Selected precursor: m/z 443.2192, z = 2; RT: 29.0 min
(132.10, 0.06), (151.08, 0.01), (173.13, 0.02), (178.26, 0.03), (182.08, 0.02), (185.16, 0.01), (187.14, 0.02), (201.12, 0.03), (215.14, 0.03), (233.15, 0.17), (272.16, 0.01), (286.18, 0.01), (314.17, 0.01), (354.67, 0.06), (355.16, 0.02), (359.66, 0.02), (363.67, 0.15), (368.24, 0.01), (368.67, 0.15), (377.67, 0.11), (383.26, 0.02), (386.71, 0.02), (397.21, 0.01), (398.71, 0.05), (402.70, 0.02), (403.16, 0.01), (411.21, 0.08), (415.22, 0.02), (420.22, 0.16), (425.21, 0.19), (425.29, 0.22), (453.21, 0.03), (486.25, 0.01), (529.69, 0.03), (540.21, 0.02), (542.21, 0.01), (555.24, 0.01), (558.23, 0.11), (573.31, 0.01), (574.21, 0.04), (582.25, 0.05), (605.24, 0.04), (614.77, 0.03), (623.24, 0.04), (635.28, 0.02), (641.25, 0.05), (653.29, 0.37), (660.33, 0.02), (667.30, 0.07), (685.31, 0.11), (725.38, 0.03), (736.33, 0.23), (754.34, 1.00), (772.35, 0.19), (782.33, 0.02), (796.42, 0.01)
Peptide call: ISDHEATL
Match confidence: fair
Alternatives: LSDHEATL (speculative)
Leucine and isoleucine cannot be told apart here.
Measured neutral mass: 884.424 Da
Peaks accounted for (top candidate):
| m/z | ion |
|---|---|
| 132.10 | y(1) |
| 233.15 | y(2) |
| 685.31 | y(6) |
| 772.35 | y(7) |
| 201.12 | b(2) |
| 453.21 | b(4) |
| 582.25 | b(5) |
| 653.29 | b(6) |
| 754.34 | b(7) |
| 377.67 | b(7)++ |
| 215.14 | y(2)-H2O |
| 286.18 | y(3)-H2O |
| 415.22 | y(4)-H2O |
| 667.30 | y(6)-H2O |
| 635.28 | b(6)-H2O |
| 736.33 | b(7)-H2O |
| 368.67 | b(7)-H2O++ |
| 173.13 | a(2) |

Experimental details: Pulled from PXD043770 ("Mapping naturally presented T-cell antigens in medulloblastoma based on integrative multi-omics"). Sample from Homo sapiens. The sample: material: brain tumor tissue; clinical group: medulloblastoma; extract: HLA class I immunoprecipitation (W6/32). Enzyme: none (no digestion step). Spectra were recorded on Orbitrap Fusion Lumos using CID fragmentation.